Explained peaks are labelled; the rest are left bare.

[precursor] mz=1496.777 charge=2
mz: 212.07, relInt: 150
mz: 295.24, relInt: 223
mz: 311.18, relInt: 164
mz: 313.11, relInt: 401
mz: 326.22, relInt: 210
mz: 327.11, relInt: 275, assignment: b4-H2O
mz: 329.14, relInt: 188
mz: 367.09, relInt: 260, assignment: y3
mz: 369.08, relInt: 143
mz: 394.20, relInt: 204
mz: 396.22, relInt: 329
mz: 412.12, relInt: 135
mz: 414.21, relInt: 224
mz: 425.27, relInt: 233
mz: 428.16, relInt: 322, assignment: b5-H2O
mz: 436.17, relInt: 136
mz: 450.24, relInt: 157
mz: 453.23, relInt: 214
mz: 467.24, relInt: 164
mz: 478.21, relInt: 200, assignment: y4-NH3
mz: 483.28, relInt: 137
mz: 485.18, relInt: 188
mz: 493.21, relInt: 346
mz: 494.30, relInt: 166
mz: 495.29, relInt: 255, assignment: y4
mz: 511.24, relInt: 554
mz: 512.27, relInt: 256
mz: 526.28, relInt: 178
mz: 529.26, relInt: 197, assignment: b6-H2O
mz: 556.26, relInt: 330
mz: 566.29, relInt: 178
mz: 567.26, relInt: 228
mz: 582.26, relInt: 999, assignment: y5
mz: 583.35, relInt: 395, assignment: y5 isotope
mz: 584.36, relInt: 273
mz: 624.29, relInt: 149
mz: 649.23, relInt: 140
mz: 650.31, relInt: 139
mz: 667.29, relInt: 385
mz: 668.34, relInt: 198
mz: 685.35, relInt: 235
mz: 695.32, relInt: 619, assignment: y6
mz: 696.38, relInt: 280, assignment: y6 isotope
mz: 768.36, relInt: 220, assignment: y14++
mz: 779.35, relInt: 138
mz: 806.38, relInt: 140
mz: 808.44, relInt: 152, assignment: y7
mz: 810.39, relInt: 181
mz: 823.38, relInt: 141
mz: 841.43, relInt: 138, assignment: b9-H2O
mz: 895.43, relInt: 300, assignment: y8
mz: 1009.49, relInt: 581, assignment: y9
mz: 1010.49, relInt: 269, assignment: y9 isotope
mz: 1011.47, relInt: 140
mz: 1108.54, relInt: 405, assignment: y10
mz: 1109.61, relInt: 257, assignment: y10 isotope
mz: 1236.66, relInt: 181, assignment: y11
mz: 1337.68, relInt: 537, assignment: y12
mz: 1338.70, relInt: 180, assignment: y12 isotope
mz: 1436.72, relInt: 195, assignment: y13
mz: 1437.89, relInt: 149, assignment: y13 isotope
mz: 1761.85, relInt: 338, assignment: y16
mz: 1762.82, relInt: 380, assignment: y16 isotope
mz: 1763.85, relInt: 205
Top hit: VGSTTTPNTTGLTPEVVTQVNSLLSQGYK
Probability correct: 0.90
Modifications: none | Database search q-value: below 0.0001 | Protein: Carboxysome assembly protein CcmM (Tery_3849, Q10XY3) | Organism: Trichodesmium erythraeum

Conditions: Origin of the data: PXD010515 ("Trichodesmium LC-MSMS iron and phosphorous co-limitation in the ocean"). The sample was obtained from Trichodesmium erythraeum IMS101. The sample: strain: IMS101. Protease used: trypsin. Run on Orbitrap Fusion. MS2 resolution: low (0.5 m/z tolerance).